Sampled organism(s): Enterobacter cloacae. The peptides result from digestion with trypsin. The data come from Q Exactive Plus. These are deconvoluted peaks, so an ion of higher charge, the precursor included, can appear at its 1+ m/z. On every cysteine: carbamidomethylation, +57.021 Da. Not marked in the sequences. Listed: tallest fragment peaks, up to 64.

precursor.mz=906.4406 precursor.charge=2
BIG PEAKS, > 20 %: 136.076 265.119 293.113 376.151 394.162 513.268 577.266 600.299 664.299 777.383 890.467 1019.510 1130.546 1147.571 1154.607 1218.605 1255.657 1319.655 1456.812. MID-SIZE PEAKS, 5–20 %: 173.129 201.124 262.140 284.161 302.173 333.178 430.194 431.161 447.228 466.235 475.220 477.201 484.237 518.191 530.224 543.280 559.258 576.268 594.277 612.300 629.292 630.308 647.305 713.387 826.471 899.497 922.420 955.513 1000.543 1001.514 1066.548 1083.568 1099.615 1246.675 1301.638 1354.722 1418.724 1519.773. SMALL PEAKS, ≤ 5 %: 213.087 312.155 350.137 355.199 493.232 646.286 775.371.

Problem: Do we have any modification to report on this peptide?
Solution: The answer is yes: oxidation on M13.

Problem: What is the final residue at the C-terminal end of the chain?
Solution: It is lysine (K).

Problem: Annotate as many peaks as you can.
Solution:
m/z 136.076: Imm-Y
m/z 173.129: int(TV-CO)
m/z 201.124: int(TV)
m/z 262.140: y2
m/z 265.119: a2
m/z 284.161: int(TVT-H2O)
m/z 293.113: b2
m/z 302.173: int(TVT)
m/z 333.178: y3
m/z 376.151: b3-H2O
m/z 394.162: b3
m/z 430.194: int(TAQE)
m/z 431.161: int(PM[+15.9949]AD)
m/z 475.220: b4-H2O
m/z 493.232: b4
m/z 513.268: y5-CH4SO
m/z 559.258: y5-H2O
m/z 576.268: b5-H2O
m/z 577.266: y5
m/z 594.277: b5
m/z 600.299: y6-CH4SO
m/z 646.286: y6-H2O
m/z 647.305: b6-H2O
m/z 664.299: y6
m/z 713.387: y7-CH4SO
m/z 775.371: b7-H2O
m/z 777.383: y7
m/z 826.471: y8-CH4SO
m/z 890.467: y8
m/z 922.420: b8
m/z 955.513: y9-CH4SO
m/z 1019.510: y9
m/z 1083.568: y10-CH4SO
m/z 1147.571: y10
m/z 1154.607: y11-CH4SO
m/z 1218.605: y11
m/z 1255.657: y12-CH4SO
m/z 1301.638: y12-H2O
m/z 1319.655: y12
m/z 1354.722: y13-CH4SO
m/z 1418.724: y13
m/z 1519.773: y14

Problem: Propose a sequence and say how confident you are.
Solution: YETVTAQELLSPM[+15.9949]ADK
Confidence: 99%
Could also be: n/a

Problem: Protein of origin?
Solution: nitrate reductase (quinone) (narG, A0A0M7FS74), residues 621 to 636 (other genes whose proteins hold it: 8).

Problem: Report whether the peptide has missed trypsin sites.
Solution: No site was missed.

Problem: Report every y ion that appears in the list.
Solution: y2, y3, y5, y6, y7, y8, y9, y10, y11, y12, y13 and y14.